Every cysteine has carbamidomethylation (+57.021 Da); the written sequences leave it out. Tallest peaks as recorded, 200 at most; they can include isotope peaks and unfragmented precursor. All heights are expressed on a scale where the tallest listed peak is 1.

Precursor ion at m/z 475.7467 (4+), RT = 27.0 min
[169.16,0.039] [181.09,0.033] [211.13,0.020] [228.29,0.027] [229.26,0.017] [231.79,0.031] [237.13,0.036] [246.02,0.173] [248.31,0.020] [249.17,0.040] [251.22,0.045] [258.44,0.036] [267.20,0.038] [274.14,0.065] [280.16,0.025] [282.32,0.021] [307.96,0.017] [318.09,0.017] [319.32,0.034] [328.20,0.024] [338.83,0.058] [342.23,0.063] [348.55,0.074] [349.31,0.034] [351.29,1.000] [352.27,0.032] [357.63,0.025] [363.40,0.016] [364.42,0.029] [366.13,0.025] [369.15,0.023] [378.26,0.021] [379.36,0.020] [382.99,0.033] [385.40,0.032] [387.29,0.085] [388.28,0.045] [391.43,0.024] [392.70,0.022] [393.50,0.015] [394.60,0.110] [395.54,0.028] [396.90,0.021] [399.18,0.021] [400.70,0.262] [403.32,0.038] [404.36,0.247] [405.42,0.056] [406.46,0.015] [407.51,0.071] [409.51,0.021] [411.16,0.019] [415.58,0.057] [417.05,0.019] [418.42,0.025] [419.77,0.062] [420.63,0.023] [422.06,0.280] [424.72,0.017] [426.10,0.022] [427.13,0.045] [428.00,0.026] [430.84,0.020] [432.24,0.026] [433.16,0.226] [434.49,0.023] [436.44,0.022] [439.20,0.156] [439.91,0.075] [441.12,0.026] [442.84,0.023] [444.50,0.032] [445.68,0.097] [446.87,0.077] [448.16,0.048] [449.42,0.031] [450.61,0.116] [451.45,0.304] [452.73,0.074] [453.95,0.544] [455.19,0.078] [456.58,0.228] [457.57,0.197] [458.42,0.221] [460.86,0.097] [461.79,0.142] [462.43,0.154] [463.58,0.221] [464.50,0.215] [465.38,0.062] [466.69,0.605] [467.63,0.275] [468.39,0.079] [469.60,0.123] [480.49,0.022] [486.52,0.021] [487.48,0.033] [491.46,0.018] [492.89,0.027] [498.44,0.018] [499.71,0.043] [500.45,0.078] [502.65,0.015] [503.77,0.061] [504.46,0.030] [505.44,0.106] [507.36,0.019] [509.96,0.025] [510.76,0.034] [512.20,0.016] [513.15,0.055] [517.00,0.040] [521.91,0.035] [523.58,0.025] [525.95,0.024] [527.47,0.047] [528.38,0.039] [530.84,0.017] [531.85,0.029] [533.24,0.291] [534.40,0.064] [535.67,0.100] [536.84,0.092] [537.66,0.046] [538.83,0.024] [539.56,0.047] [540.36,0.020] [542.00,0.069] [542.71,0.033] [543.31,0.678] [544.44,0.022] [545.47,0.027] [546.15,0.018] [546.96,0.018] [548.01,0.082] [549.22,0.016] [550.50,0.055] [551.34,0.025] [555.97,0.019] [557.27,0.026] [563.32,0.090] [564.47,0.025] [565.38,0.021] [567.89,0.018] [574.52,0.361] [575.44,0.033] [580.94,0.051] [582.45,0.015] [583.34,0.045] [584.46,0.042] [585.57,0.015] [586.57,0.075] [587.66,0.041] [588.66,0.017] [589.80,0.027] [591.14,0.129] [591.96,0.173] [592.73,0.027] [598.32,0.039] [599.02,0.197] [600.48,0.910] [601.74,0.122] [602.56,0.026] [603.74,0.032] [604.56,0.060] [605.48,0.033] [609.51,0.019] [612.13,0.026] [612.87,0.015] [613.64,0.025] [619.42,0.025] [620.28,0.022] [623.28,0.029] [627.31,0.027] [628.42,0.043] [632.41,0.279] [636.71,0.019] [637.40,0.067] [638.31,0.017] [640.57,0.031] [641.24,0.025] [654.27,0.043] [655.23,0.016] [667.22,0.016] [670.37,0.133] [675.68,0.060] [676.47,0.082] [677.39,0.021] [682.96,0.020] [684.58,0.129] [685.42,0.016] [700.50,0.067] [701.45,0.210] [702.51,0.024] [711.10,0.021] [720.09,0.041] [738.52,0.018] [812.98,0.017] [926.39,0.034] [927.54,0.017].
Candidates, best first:
* CLLLHPAGHAEPAAGSHR[Label:13C(6)] - 99%
PTMs: a heavy SILAC label on R18; Elemental formula: C75[13C]6H128N28O23S; Calculated mass: 1898.9629 Da; Precursor mass error: -2.7 ppm; Protein match: ATPase WRNIP1 (Wrnip1, Q91XU0); Neutral mass: 1898.958 Da; Order not fixed by the main ion series: C1-L2, L4-H5, P6-H9, A10-E11, G15-R18
Peak assignments: 274.14 b2; 351.29 y7(2+); 387.29 b3; 400.70 b11(3+); 422.06 y13(3+); 433.16 b12(3+); 451.45 y9(2+); 462.43 y4; 505.44 y15(3+); 533.24 y5; 534.40 y5 13C; 543.31 y16(3+); 600.48 b11(2+); 632.41 y13(2+); 637.40 b5; 638.31 b5 13C; 684.58 b13(2+); 701.45 y7; 702.51 y7 13C

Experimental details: The sample analysed here came from Mus musculus. Experimental condition: strain: TtT/GF; material: cultured cells; silac mix: vehicle (light) and TGFβ (heavy); fraction: fraction 15. The peptides come from proteins digested with trypsin. Tandem mass spectra were obtained on LTQ Orbitrap. Fragments were measured at unit resolution, so match them within 0.5 m/z.